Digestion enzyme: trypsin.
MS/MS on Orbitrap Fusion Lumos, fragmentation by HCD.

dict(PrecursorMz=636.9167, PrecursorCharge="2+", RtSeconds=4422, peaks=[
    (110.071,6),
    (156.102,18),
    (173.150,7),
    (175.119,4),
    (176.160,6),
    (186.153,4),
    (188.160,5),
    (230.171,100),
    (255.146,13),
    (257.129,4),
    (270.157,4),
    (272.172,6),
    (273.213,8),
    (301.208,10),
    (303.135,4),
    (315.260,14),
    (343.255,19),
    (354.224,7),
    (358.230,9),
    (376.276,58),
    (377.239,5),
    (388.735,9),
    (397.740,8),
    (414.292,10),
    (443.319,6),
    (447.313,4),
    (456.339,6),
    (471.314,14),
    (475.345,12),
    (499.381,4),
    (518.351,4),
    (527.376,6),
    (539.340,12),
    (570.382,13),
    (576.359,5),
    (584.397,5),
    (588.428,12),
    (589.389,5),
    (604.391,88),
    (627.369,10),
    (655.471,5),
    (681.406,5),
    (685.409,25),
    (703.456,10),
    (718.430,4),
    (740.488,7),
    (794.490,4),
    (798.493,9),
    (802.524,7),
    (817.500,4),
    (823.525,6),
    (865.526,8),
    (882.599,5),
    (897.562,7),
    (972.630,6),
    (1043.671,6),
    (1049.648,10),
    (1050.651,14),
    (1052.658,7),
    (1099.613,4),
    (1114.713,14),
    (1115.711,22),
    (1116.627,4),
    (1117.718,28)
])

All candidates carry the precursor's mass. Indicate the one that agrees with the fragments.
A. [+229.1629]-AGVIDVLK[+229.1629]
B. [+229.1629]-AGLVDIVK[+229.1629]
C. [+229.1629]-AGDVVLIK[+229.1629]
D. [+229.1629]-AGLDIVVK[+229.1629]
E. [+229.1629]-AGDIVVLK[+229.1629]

Option B. Per candidate, the matched b and y ions number 9 for A, 13 for B, 5 for C, 9 for D and 7 for E.

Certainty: 99%
Ions assigned: 376.276 y1 +K[+229.1629], 475.345 y2 +V, 588.428 y3 +I, 703.456 y4 +D, 802.524 y5 +V, 972.630 y7 +GL, 301.208 b1 +[+229.1629]-A, 358.230 b2 +G, 471.314 b3 +L, 570.382 b4 +V, 685.409 b5 +D, 798.493 b6 +I, 897.562 b7 +V, 273.213 a1, 443.319 a3, 230.171 intact tag